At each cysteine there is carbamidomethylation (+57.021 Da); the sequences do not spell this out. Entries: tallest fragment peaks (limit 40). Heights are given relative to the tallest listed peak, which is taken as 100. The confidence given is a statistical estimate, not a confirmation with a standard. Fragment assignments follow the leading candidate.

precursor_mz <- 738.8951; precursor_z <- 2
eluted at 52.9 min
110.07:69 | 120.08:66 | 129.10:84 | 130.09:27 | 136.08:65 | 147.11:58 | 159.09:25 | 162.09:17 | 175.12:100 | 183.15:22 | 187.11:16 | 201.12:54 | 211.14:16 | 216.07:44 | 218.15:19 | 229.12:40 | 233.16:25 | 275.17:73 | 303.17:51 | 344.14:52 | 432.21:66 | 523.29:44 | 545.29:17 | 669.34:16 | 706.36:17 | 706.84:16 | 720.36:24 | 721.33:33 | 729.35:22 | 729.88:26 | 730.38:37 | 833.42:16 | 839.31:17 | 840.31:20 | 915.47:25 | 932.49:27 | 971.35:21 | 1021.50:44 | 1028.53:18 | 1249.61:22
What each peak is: y1 at 175.12, y9 at 932.49, y10 2+ at 523.29, y12 2+ at 669.34, b2 at 303.17, b3 at 432.21, b4 at 545.29, b7 at 730.38, y9-NH3 at 915.47, y10-NH3 at 1028.53, a2 at 275.17, precursor-H2O 2+ at 729.88, Y immonium at 136.08
Best match: (+26)-LYEIGAGTSEVRR
Reliability: fairly high, 90%
Mods: an acetaldehyde adduct on the N-terminus | Precursor error: +1.6 ppm | Matched intensity: 39% | Cleavages seen: 6 of 12 | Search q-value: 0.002 | Taxon: Mus musculus | Precursor neutral mass: 1475.776 Da

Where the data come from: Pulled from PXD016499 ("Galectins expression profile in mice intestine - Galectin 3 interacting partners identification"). Source species: Mus musculus. Sample conditions: strain: C57BL/6; material: jejunum enterocytes. Enzyme used for proteolysis: trypsin. Fragmentation mode: HCD.